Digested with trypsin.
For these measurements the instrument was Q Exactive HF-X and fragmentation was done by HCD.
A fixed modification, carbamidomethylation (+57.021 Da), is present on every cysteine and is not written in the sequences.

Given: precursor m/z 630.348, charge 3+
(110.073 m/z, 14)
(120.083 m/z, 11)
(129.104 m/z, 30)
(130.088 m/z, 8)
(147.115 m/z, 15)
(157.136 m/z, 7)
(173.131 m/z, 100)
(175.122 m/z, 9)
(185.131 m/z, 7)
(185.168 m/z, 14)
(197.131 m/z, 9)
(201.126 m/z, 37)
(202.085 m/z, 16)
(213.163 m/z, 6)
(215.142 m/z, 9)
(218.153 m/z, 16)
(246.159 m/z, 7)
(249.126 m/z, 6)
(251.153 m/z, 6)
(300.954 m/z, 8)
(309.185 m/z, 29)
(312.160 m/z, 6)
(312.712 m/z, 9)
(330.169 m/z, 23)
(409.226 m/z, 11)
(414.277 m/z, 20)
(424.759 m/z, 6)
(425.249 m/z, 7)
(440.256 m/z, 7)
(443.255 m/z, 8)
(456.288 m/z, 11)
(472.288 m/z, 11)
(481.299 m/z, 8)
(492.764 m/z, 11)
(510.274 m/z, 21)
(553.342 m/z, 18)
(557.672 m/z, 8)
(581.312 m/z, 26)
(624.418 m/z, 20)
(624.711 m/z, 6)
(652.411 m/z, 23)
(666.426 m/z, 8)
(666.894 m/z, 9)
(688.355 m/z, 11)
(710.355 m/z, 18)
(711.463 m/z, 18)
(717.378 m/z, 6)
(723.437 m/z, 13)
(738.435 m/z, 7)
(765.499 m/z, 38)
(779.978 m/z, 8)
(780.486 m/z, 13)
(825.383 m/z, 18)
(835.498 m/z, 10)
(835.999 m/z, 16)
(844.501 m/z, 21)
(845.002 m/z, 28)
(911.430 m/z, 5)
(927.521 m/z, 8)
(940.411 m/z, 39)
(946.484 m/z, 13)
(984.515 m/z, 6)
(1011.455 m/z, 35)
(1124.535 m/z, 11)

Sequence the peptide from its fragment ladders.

In neutral form, the 3+ precursor at m/z 630.348 has a mass of 1888.022 Da.

y ladder, starting at 19.018 for water plus a proton, read from the C-terminus:
y1 175.122: +156.104 = R
y2 246.159: +71.037 = A
y3 409.226: +163.067 = Y
y4 510.274: +101.048 = T
y5 581.312: +71.038 = A
y6 710.355: +129.043 = E
y7 825.383: +115.028 = D
y8 940.411: +115.028 = D
y9 1011.455: +71.044 = A
y10 1124.535: +113.080 = L/I
Last y -> MH+ (whole peptide): 764.49 = residues not identified by this step

b series read N-terminus first; origin at a proton (1.007):
b2 213.163: +212.156 = tentatively L/I + V, order unknown
b4 456.288: +243.125 = tentatively D + K, or R + S, order unknown
b5 553.342: +97.054 = P
b6 652.411: +99.069 = V
b7 765.499: +113.088 = L/I

So far the sequence reads (212.156 Da)(243.125 Da)PVLLADDEATYAR, with masses in place of the unread parts. L is written for L/I.

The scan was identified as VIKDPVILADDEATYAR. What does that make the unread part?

212.156: VI, 212.152 by calculation
243.125: KD, 243.122 by calculation
The peptide's calculated mass is 1887.994 Da.

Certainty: 99%
Marked peaks:
175.122,y1
185.168,a2
213.163,b2
246.159,y2
312.160,internal-DPV
409.226,y3
440.256,internal-KDPV
456.288,b4
510.274,y4
553.342,b5
581.312,y5
652.411,b6
710.355,y6
717.378,y13²⁺
765.499,b7
825.383,y7
940.411,y8
1011.455,y9
1124.535,y10
Likely also present: TVEILKQDLHSPLPVAK, 3+, precursor 630.04. Ions: y1 147.115, b2 201.126, y2 218.153, b3 330.169, y4 414.277, b4 443.255, y6 624.418, b8 927.521